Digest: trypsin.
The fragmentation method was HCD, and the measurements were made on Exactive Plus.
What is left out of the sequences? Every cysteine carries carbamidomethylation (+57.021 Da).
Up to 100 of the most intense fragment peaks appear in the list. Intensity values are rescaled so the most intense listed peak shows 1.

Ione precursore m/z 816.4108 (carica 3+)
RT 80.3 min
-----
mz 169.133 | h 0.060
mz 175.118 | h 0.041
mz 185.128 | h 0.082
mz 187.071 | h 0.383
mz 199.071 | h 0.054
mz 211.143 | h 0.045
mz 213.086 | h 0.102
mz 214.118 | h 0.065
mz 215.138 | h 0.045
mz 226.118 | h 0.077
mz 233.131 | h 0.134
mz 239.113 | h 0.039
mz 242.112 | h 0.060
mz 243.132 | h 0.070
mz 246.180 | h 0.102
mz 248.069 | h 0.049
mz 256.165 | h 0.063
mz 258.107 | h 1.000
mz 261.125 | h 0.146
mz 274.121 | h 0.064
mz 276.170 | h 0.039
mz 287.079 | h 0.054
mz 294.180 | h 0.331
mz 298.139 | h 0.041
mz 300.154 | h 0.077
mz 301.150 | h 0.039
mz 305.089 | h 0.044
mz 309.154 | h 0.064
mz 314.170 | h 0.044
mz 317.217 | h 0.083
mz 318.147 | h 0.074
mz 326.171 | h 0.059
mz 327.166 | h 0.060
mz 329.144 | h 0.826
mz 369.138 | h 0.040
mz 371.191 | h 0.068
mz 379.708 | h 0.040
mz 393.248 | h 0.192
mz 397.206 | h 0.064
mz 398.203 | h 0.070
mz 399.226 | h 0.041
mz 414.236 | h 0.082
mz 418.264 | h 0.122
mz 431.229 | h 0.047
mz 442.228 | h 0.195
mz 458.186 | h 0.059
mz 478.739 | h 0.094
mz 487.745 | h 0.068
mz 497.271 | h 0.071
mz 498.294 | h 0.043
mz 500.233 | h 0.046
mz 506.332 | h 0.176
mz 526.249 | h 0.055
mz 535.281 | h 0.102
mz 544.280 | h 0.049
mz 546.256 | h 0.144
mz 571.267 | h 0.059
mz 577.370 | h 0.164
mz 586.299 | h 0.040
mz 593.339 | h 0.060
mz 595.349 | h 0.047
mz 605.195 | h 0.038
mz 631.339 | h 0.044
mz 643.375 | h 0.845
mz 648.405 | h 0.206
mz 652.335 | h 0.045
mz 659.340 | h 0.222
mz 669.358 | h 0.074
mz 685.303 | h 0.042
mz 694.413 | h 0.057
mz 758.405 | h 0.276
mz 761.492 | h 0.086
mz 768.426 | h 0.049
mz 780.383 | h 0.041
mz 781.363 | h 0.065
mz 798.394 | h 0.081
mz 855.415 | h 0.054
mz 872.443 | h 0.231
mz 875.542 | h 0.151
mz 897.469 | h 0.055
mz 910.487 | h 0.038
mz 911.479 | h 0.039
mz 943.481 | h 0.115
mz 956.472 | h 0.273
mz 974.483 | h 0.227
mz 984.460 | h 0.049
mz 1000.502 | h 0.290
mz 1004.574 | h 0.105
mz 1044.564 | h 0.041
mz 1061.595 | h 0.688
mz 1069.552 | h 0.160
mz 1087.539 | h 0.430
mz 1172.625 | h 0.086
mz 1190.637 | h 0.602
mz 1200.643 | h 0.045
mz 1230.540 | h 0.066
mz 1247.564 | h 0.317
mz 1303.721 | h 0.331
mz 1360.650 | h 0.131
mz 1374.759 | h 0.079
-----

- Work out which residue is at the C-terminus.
  Residue: lysine (K).

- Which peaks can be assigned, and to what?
  246.180 (y2), 317.217 (y3), 418.264 (y4), 643.375 (y6), 379.708 (y7^2+), 872.443 (y8), 943.481 (y9), 1000.502 (y10), 1087.539 (y11), 1247.564 (y12), 1360.650 (y13), 261.125 (b2), 318.147 (b3), 431.229 (b4), 546.256 (b5), 659.340 (b6), 758.405 (b7), 974.483 (b9), 1200.643 (b11), 371.191 (y7-NH3^2+), 1230.540 (y12-NH3), 694.413 (b7-CH4SO), 910.487 (b9-CH4SO), 956.472 (b9-H2O), 1069.552 (b10-H2O), 233.131 (a2), 287.079 (int. CSG-H2O), 301.150 (int. QTA), 305.089 (int. CSG), 309.154 (int. PQT-H2O), 327.166 (int. PQT), 398.203 (int. PQTA), 497.271 (int. PQTAV)

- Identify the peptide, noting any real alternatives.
  - M[+15.9949]LGLDIVDTIICSGANDPQTAVK: high

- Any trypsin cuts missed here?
  Zero.

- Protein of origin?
  NADPH-dependent FMN reductase (Moth_0374, Q2RLI1), residues 149 to 171; number of other genes with the same peptide: 2.

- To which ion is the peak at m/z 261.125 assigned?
  m/z 261.125 = b2; the first 2 residues (ML), charge 1+.